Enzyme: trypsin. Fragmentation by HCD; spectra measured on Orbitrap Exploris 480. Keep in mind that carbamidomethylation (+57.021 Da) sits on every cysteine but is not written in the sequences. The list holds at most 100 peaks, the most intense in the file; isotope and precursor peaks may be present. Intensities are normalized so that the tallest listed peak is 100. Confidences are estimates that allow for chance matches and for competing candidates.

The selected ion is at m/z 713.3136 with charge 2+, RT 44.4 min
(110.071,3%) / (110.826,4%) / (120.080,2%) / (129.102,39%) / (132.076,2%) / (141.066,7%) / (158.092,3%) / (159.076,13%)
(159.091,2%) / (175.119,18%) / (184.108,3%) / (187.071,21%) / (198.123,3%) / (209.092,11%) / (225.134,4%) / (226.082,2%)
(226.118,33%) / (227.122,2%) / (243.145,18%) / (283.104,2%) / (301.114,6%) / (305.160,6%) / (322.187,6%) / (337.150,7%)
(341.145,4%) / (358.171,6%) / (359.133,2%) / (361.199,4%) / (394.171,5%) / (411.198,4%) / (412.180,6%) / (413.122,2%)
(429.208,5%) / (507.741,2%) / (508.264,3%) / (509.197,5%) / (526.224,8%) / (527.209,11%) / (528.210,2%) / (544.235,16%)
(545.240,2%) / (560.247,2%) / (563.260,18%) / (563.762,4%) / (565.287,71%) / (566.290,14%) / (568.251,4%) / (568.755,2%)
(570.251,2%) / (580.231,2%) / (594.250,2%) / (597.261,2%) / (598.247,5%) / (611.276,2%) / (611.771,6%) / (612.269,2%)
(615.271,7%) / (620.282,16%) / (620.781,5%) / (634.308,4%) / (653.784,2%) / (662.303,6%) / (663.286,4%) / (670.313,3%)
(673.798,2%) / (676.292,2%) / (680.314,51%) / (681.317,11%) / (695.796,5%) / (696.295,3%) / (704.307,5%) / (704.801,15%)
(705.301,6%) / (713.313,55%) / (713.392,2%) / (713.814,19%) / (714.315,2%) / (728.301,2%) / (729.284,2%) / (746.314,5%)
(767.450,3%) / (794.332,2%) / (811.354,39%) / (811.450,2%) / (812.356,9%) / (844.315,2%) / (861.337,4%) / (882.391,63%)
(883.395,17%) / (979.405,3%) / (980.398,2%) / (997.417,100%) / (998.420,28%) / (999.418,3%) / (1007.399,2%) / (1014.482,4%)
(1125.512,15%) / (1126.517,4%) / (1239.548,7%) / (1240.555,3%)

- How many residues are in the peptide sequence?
  12 residues.

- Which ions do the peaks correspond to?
  * 120.080 = imm(F)
* 158.092 = y(1)-NH3
* 159.076 = a(2)
* 159.091 = imm(W)
* 175.119 = y(1)
* 187.071 = b(2)
* 243.145 = int. NK
* 283.104 = b(3)-H2O
* 301.114 = b(3)
* 305.160 = y(2)-NH3
* 322.187 = y(2)
* 358.171 = int. NKD
* 359.133 = int. DGW
* 411.198 = b(4)-H2O
* 412.180 = b(4)-NH3
* 429.208 = b(4)
* 508.264 = y(3)
* 526.224 = b(5)-H2O
* 527.209 = b(5)-NH3
* 528.210 = b(5)-NH3 13C
* 544.235 = b(5)
* 545.240 = b(5) 13C
* 563.260 = y(9)++
* 563.762 = y(9)++ 13C
* 565.287 = y(4)
* 566.290 = y(4) 13C
* 597.261 = b(6)-H2O
* 598.247 = b(6)-NH3
* 611.276 = y(10)-H2O++
* 611.771 = y(10)-NH3++
* 612.269 = y(10)-NH3++ 13C
* 615.271 = b(6)
* 620.282 = y(10)++
* 620.781 = y(10)++ 13C
* 662.303 = y(5)-H2O
* 663.286 = y(5)-NH3
* 676.292 = y(11)-NH3++
* 680.314 = y(5)
* 681.317 = y(5) 13C
* 704.307 = prec-H2O++
* 704.801 = prec-NH3++
* 705.301 = prec-NH3++ 13C
* 713.313 = prec++
* 713.814 = prec++ 13C
* 714.315 = prec++ 13C2
* 728.301 = b(7)-H2O
* 729.284 = b(7)-NH3
* 746.314 = b(7)
* 794.332 = y(6)-NH3
* 811.354 = y(6)
* 812.356 = y(6) 13C
* 844.315 = b(8)-NH3
* 861.337 = b(8)
* 882.391 = y(7)
* 883.395 = y(7) 13C
* 979.405 = y(8)-H2O
* 997.417 = y(8)
* 998.420 = y(8) 13C
* 999.418 = y(8) 13C2
* 1125.512 = y(9)
* 1126.517 = y(9) 13C
* 1239.548 = y(10)
* 1240.555 = y(10) 13C

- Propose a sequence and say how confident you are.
  #1 GENKDAMDGWFR - near certain

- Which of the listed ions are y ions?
  y1, y2, y3, y4, y5, y6, y7, y8, y9 and y10.